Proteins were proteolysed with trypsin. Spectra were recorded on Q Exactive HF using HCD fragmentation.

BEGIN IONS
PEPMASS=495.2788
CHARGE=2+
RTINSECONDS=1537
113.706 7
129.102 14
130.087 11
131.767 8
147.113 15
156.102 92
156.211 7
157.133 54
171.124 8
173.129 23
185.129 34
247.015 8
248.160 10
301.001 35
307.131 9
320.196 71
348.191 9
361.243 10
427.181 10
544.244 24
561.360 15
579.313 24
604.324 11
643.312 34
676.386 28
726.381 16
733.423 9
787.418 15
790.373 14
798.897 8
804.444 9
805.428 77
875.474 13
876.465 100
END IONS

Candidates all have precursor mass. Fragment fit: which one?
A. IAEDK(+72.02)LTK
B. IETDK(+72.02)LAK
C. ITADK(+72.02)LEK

A
Matches (b and y ions) = 8 for A, 2 for B and 2 for C.

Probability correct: 90%
Peak annotations: 876.47 y7, 805.43 y6, 157.13 a2, 185.13 b2, 676.39 y5, 147.11 y1, 561.36 y4, 787.42 y6-H2O, 129.10 y1-H2O, 130.09 y1-NH3, 248.16 y2, 361.24 y3